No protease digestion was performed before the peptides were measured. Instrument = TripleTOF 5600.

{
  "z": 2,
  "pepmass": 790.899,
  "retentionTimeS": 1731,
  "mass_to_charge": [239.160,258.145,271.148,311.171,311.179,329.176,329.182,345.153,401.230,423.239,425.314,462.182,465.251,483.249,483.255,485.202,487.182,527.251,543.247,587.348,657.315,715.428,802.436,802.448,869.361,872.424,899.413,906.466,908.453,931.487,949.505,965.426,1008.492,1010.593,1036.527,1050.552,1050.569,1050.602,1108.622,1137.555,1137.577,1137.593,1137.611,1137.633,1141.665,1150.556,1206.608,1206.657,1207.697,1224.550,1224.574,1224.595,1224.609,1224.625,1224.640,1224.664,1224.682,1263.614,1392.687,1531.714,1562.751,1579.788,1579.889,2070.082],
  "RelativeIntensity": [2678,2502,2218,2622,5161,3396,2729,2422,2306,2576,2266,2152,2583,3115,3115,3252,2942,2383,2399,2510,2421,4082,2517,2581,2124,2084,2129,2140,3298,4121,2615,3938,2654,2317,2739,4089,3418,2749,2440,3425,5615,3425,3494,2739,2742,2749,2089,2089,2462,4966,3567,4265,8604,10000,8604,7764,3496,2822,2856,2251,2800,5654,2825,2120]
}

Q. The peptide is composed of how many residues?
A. 15 residues long.

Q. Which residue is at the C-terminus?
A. Leucine or isoleucine (L/I)

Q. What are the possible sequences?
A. ADGISSTFSQRIEGL
Assignment confidence: 0.99
Next best: n/a

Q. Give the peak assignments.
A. 587.35: y5 | 802.44: y7 | 931.49: y8-H2O | 949.51: y8 | 1050.55: y9 | 1137.59: y10 | 1150.56: b11 | 1206.61: y11-H2O | 1224.63: y11 | 1263.61: b12 | 1392.69: b13

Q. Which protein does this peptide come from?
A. Integrin alpha-4 (ITGA4, P13612), residues 407 to 421.

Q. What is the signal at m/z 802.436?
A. m/z 802.436 is labelled y7, which refers to the last 7 residues (SQRIEGL), charge 1+.

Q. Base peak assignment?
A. The peak at m/z 1224.625 belongs to y11, i.e. the last 11 residues (SSTFSQRIEGL), charge 1+.